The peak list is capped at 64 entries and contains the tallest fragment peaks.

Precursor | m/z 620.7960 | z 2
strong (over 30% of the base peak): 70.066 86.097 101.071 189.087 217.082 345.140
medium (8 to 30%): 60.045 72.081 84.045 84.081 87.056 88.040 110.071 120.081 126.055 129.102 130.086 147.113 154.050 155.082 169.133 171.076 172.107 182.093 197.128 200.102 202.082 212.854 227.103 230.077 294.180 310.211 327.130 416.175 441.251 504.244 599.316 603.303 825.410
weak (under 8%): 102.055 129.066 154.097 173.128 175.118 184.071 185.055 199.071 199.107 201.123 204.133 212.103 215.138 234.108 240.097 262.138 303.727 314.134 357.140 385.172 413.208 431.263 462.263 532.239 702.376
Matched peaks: y1 +K at 147.113; y2 +F at 294.180; y3 +F at 441.251; y5 +SA at 599.316; y7 +PE at 825.410; y7²⁺ at 413.208; b2 +SE at 217.082; b3 +Q at 345.140; b4 +A at 416.175; y1-H2O at 129.102; y1-NH3 at 130.086; y9-NH3²⁺ at 504.244; b2-H2O at 199.071; b3-H2O at 327.130; a1 at 60.045; a2 at 189.087; int PES at 314.134; int APES at 385.172; int PESAF at 532.239; P immonium at 70.066; E-H2O immonium at 84.045; K-NH3 immonium at 84.081; Q immonium at 101.071; E immonium at 102.055; F immonium at 120.081
Possible sequences:
* SEQAPESAFFK | very strong, 99%
Mods: none
Molecular formula: C56H81N13O19
Calculated mass: 1239.5772 Da
Matched intensity: 54%
Bond coverage: 7 of 10
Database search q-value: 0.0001
Order taken from the database: S1-E2, P5-E6, S7-A8

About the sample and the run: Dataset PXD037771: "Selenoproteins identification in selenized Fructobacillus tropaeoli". The sample was prepared from Fructobacillus tropaeoli. The sample: strain: CRL 2034; material: cell-free extract; medium: MRSf; time: 24 h growth; extract: size-exclusion chromatography selenium peak fraction, trypsin digest. Protease used: trypsin. Instrument = Q Exactive HF; fragmentation = HCD.